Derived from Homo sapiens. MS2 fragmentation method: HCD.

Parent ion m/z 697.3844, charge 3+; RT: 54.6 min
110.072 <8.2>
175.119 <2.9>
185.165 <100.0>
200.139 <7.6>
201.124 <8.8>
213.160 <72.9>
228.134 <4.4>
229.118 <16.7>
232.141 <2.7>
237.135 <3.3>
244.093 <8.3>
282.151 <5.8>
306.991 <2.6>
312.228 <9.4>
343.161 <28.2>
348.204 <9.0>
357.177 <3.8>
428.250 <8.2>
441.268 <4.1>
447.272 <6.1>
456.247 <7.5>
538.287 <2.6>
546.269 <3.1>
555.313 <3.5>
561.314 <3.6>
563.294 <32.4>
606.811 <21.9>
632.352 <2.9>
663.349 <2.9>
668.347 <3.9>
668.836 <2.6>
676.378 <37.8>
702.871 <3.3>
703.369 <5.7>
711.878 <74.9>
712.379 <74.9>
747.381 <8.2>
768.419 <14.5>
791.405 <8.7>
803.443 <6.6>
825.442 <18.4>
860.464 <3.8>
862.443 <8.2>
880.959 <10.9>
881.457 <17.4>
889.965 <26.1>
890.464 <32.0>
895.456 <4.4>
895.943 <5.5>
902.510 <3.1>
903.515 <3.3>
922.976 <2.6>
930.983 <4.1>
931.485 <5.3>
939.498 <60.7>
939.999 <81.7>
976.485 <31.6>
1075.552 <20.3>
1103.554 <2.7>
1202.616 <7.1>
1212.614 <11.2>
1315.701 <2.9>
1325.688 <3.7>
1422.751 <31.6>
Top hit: VIVENIPLHVNADLPSFGR
Est. probability: 0.99
Other contenders: nothing close
Mods: none | Calculated monoisotopic mass: 2089.1320 Da | Precursor mass error: -0.3 ppm | Explained intensity: 93% | Cleavages seen: 15 of 18 | Organism: Homo sapiens
Assignments: {"y1": 175.119, "y2": 232.141, "y5": 563.294, "y5^2+": 282.151, "y6": 676.378, "y7": 791.405, "y8": 862.443, "y9": 976.485, "y10": 1075.552, "y11": 1212.614, "y11^2+": 606.811, "y12": 1325.688, "y12^2+": 663.349, "y13": 1422.751, "y13^2+": 711.878, "y14^2+": 768.419, "y15^2+": 825.442, "y16^2+": 889.965, "y17^2+": 939.498, "b2": 213.160, "b3": 312.228, "b4": 441.268, "b5": 555.313, "y5-NH3": 546.269, "y13-H2O^2+": 702.871, "y13-NH3^2+": 703.369, "y16-H2O^2+": 880.959, "y16-NH3^2+": 881.457, "y17-NH3^2+": 930.983, "a2": 185.165, "internal NI-CO": 200.139, "internal VE-CO": 201.124, "internal NI": 228.134, "internal VE": 229.118, "internal HV": 237.135, "internal EN": 244.093, "internal VEN": 343.161, "internal PLH": 348.204, "internal ENI": 357.177, "internal PLHV": 447.272, "internal IVEN": 456.247, "internal PLHVN": 561.314, "internal PLHVNA": 632.352, "imm(H)": 110.072, "y13^2+ M+1": 712.379, "y16^2+ M+1": 890.464, "y17-NH3^2+ M+1": 931.485, "y17^2+ M+1": 939.999}